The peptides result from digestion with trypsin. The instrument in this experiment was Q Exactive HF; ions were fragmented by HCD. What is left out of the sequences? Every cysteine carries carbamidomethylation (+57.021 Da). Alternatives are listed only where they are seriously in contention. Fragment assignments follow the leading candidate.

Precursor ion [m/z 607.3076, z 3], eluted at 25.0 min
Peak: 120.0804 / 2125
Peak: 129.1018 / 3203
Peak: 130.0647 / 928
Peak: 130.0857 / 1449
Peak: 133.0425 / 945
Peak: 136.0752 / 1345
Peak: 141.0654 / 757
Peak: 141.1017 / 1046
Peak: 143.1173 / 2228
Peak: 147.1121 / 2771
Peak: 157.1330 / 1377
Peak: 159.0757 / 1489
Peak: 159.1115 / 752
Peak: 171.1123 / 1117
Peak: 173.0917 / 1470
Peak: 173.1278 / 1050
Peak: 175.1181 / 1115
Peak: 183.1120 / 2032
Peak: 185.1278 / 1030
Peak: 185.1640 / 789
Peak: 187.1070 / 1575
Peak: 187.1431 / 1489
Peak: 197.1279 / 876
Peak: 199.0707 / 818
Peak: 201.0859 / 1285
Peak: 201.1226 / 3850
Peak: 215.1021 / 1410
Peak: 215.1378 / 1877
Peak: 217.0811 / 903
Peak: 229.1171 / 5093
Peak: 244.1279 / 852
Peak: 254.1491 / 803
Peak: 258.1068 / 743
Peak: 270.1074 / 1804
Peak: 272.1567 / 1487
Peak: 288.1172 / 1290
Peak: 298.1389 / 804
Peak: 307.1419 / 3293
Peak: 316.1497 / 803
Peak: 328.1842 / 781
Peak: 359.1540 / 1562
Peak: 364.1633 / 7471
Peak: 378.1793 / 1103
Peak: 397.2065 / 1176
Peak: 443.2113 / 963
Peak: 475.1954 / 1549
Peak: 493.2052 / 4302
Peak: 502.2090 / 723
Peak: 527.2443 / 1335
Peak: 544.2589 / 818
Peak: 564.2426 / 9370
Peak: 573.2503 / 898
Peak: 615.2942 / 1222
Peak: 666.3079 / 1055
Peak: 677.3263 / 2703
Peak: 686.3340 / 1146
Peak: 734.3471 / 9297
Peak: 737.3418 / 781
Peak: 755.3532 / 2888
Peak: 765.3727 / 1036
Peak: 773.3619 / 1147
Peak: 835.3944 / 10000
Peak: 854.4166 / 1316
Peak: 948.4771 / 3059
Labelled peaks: 147.11 [y1 +K], 307.14 [y2 +C], 364.16 [y3 +G], 493.21 [y4 +E], 564.24 [y5 +A], 677.33 [y6 +I], 734.35 [y7 +G], 835.39 [y8 +T], 948.48 [y9 +I], 229.12 [b2 +LD], 328.18 [b3 +V], 443.21 [b4 +D], 544.26 [b5 +T], 615.29 [b6 +A], 686.33 [b7 +A], 773.36 [b8 +S], 129.10 [y1-18], 130.09 [y1-17], 475.20 [y4-18], 755.35 [b8-18], 854.42 [b9-18], 201.12 [a2], 141.07 [int AS-18], 143.12 [int GI-28], 157.13 [int IA-28], 159.08 [int AS], 159.11 [int SV-28], 171.11 [int GI], 173.09 [int TA], 185.13 [int IA], 187.11 [int SV], 187.14 [int IT-28], 197.13 [int IT-18], 199.07 [int DT-18], 201.09 [int AE], 215.10 [int DV], 215.14 [int IT], 217.08 [int DT], 244.13 [int TAA], 254.15 [int ITG-18], 258.11 [int AEG], 270.11 [int DTA-18], 272.16 [int ITG], 288.12 [int DTA], 298.14 [int VDT-18], 316.15 [int VDT], 359.15 [int DTAA], 133.04 [imm. C(cam)]
Top candidate: LDVDTAASVITGIAEGCK (0.99)
Monoisotopic mass: 1818.9033 Da; Precursor error: -1.3 ppm; Matched intensity: 85%; Backbone bonds with an ion: 16 of 17; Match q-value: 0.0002; Precursor neutral mass: 1818.901 Da; Residues the ladder does not order: L1-D2